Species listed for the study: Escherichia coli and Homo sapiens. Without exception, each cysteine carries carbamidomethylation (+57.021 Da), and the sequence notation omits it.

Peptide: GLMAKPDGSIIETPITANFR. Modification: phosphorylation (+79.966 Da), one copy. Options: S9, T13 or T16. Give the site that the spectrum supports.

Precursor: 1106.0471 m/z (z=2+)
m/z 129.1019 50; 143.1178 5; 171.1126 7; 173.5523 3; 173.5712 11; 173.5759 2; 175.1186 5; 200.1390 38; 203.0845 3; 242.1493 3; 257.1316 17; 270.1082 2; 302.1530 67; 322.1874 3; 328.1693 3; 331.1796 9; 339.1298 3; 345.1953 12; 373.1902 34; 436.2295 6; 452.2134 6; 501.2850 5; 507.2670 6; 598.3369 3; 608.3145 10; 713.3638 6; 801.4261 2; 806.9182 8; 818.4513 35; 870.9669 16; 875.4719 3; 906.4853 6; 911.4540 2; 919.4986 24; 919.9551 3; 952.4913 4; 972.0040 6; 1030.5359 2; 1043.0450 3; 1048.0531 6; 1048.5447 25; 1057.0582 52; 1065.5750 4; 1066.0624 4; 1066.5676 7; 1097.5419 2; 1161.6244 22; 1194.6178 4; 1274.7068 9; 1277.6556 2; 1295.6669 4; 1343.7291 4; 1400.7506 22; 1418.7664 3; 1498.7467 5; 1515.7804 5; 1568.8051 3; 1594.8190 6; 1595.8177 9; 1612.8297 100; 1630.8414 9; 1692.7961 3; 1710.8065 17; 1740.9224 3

So it is S9: GLMAKPDGS[Phospho]IIETPITANFR. The signal assigned to y8 at 919.4986, y9 at 1048.5447 and y10 at 1161.6244 is compatible with S9 and not with T13. y7 at 818.4513, y8 at 919.4986 and y9 at 1048.5447: consistent with S9, not with T16.

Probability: 0.99
Assigned peaks:
* 143.1178 = a2
* 171.1126 = b2
* 175.1186 = y1
* 200.1390 = internal AK
* 203.0845 = internal MA
* 270.1082 = internal PDG
* 302.1530 = b3
* 322.1874 = y2
* 331.1796 = internal MAK
* 345.1953 = a4
* 373.1902 = b4
* 436.2295 = y3
* 501.2850 = b5
* 507.2670 = y4
* 598.3369 = b6
* 608.3145 = y5
* 713.3638 = b7
* 801.4261 = y7-NH3
* 806.9182 = y15-H3PO4++
* 818.4513 = y7
* 870.9669 = y16-H3PO4++
* 906.4853 = y17-H3PO4++
* 919.4986 = y8
* 919.9551 = y16++
* 952.4913 = b10-H3PO4
* 972.0040 = y18-H3PO4++
* 1030.5359 = y9-H2O
* 1048.5447 = y9
* 1057.0582 = p-H3PO4++
* 1065.5750 = b11-H3PO4
* 1097.5419 = p-NH3++
* 1161.6244 = y10
* 1194.6178 = b12-H3PO4
* 1274.7068 = y11
* 1295.6669 = b13-H3PO4
* 1343.7291 = y12-H3PO4
* 1400.7506 = y13-H3PO4
* 1515.7804 = y14-H3PO4
* 1612.8297 = y15-H3PO4
* 1692.7961 = y15-H2O
* 1710.8065 = y15
* 1740.9224 = y16-H3PO4